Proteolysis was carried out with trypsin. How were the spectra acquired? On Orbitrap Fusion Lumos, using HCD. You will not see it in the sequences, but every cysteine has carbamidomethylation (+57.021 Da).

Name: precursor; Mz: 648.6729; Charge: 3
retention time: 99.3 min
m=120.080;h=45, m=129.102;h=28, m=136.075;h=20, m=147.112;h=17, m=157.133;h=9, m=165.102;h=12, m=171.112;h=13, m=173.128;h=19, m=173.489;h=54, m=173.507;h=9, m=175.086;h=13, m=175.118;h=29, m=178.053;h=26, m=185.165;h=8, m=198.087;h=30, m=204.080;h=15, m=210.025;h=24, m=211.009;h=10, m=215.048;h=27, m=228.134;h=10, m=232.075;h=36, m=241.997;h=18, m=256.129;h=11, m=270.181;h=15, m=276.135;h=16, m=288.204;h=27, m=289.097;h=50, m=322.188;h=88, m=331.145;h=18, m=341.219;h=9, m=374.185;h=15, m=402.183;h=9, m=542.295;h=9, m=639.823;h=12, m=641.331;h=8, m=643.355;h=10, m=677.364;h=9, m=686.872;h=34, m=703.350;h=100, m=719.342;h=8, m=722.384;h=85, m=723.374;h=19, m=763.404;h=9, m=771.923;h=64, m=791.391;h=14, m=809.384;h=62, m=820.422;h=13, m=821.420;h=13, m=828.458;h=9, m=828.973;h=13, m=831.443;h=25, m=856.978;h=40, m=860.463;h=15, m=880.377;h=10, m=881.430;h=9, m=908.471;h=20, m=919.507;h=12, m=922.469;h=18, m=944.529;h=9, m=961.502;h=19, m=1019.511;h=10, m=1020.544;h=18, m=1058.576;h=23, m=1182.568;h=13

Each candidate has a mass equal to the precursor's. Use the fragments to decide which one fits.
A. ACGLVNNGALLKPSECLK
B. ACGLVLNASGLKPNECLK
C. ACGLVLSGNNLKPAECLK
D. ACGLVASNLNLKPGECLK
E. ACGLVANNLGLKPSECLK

ACGLVASNLNLKPGECLK, labeled D. Matches (b and y ions) = 8 for A, 9 for B, 8 for C, 14 for D and 9 for E.

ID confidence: very high
Annotated peaks: 129.102: y1-H2O, 147.112: y1, 204.080: a2, 232.075: b2, 270.181: int. GLV, 289.097: b3, 331.145: int. CGL, 341.219: int. LNL, 374.185: a4, 402.183: b4, 643.355: y11^2, 686.872: y12^2, 703.350: y6, 722.384: y13^2, 763.404: y14-NH3^2, 771.923: y14^2, 828.458: y15^2, 831.443: y7, 856.978: y16^2, 944.529: y8, 1058.576: y9